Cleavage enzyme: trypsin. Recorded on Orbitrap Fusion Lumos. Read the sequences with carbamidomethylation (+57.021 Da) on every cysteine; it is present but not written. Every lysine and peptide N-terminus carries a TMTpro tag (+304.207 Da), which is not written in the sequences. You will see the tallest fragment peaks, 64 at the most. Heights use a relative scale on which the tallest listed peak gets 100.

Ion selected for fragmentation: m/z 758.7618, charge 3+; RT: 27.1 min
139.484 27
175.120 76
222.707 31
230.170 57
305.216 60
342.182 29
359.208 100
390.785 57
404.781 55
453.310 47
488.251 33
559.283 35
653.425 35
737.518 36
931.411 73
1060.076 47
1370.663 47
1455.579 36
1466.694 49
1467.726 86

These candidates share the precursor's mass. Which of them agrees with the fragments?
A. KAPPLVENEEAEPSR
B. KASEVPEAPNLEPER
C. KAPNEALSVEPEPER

A, namely KAPPLVENEEAEPSR. For the b and y ions, the match counts are 9 for A, 4 for B and 5 for C.

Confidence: 99%
What each peak is: 359.21 is y3, 175.12 is y1, 931.41 is y8, 305.22 is intact tag, 404.78 is b2^2, 1466.69 is y13, 453.31 is b3^2, 737.52 is b1, 559.28 is y5, 488.25 is y4, 342.18 is y3-NH3